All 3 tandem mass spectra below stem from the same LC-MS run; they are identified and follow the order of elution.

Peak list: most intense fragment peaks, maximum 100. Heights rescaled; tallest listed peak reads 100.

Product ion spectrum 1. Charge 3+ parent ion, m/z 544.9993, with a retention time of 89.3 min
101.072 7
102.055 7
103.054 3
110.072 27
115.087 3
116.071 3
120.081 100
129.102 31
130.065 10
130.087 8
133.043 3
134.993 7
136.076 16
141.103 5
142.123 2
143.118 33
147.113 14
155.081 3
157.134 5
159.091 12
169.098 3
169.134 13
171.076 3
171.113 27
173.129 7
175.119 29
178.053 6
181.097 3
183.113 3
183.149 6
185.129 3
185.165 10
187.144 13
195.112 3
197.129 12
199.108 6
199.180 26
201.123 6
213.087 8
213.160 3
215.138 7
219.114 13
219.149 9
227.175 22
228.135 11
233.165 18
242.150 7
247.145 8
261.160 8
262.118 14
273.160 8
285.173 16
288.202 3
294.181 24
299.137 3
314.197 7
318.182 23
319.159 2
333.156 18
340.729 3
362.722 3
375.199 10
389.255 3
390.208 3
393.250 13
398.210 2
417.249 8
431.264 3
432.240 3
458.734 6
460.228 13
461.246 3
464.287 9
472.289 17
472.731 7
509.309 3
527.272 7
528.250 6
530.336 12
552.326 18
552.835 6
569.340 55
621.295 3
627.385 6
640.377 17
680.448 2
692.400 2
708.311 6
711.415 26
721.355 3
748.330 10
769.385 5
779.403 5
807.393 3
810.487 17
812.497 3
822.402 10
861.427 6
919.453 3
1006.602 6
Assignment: VAFVIPPVVAAPPSLR (very high)
Mods: none | Monoisotopic mass: 1631.9763 Da | Bonds covered: 12 of 15 | Organism: Homo sapiens | Order taken from the database: V1-A2, P7-V8, P13-S14
Annotated peaks:
imm. F: 120.081
int. AP-CO: 141.103
a2: 143.118
int. AP: 169.098
int. PV-CO: 169.134
b2: 171.113
int. SL-CO: 173.129
y1: 175.119
int. SL-H2O: 183.113
int. VI-CO: 185.165
int. PP: 195.112
int. PV: 197.129
int. SL: 201.123
int. VI: 213.160
int. AF: 219.114
int. FV-CO: 219.149
y4-NH3²⁺: 228.135
int. VAA: 242.150
int. FV: 247.145
y5²⁺: 285.173
y2: 288.202
int. PPV: 294.181
b3: 318.182
a4: 389.255
int. PPVV: 393.250
b4: 417.249
int. AFVI: 431.264
int. PPVVA: 464.287
y4: 472.289
b5: 530.336
y11²⁺: 552.326
y5: 569.340
b6: 627.385
y6: 640.377
y7: 711.415
y8: 810.487
y10: 1006.602

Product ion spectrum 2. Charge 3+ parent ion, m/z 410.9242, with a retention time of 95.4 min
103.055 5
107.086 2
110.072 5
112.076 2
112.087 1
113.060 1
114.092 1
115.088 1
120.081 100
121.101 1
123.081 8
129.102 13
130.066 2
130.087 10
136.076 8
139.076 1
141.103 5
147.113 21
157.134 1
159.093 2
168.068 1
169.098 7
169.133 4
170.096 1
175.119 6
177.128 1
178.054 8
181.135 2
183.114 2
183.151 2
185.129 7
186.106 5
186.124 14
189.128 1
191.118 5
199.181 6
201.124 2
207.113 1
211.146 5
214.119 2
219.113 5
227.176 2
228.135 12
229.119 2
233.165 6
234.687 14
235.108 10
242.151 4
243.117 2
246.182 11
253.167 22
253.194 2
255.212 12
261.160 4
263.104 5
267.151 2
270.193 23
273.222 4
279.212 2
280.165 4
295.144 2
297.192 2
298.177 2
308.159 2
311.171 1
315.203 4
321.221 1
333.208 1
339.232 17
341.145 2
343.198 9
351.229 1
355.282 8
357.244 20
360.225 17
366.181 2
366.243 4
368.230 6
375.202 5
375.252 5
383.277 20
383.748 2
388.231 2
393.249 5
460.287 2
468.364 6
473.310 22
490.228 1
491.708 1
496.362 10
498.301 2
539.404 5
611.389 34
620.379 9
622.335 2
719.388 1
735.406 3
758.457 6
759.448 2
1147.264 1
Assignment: LRLLDFLNVK (very high)
Mods: none | Monoisotopic mass: 1229.7496 Da | Bonds covered: 8 of 9 | Organism: Homo sapiens | Order taken from the database: L1-R2
Annotated peaks:
imm. R-NH3: 112.087
imm. F: 120.081
y1-H2O: 129.102
y1-NH3: 130.087
y1: 147.113
int. NV-CO: 186.124
int. LL-CO: 199.181
int. LD-CO: 201.124
int. NV: 214.119
int. LL: 227.176
int. LN: 228.135
int. LD: 229.119
int. FL-CO: 233.165
int. DF-CO: 235.108
y2: 246.182
b2-NH3: 253.167
int. FL: 261.160
int. DF: 263.104
b2: 270.193
b5-H2O²⁺: 297.192
y3-NH3: 343.198
a3: 355.282
y3: 360.225
int. FLN: 375.202
b3: 383.277
a4: 468.364
y4: 473.310
int. DFLN: 490.228
b4: 496.362
int. RLLD: 498.301
b5: 611.389
y5: 620.379
y6: 735.406
b6: 758.457

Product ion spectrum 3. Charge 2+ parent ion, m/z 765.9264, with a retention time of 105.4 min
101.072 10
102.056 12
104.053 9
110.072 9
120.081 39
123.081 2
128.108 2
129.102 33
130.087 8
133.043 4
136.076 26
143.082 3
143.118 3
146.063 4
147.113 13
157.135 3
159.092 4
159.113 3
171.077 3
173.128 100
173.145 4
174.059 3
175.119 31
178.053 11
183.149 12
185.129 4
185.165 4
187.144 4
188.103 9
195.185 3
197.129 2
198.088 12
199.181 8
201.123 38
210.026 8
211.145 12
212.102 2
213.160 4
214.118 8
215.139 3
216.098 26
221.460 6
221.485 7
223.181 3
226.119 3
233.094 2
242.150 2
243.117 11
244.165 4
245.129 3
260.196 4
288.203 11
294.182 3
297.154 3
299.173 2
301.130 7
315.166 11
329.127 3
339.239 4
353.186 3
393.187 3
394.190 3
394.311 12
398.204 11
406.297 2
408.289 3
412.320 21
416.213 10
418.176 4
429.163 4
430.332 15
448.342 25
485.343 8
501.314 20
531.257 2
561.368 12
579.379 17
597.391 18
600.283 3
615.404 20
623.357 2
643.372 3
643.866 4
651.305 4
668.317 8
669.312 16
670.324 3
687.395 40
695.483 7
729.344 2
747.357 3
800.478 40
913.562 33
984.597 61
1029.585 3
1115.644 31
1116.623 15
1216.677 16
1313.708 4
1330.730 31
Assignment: TVNTMALLWNVLR (very high)
Mods: none | Monoisotopic mass: 1529.8388 Da | Bonds covered: 10 of 12 | Organism: Homo sapiens | Order taken from the database: T1-V2, N10-V11
Annotated peaks:
imm. M: 104.053
int. AL-CO: 157.135
imm. W: 159.092
a2: 173.128
y1: 175.119
int. AL: 185.129
int. VL-CO: 185.165
int. NT-CO: 188.103
int. NT-H2O: 198.088
b2: 201.123
int. VL: 213.160
int. VN: 214.118
int. NT: 216.098
int. TM: 233.094
y2: 288.203
b3-H2O: 297.154
int. WN: 301.130
b3: 315.166
b4-H2O: 398.204
b4: 416.213
int. NTMA: 418.176
y4: 501.314
b6-H2O: 600.283
y5: 687.395
y6: 800.478
y7: 913.562
y8: 984.597
y9: 1115.644
y10: 1216.677
y11-NH3: 1313.708
y11: 1330.730

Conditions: The sample was obtained from Homo sapiens. Sample details: material: colon tissue; method: LC-MS/MS, Q Exactive HF. Peptides were generated by digestion with trypsin. Peptides were fragmented with HCD.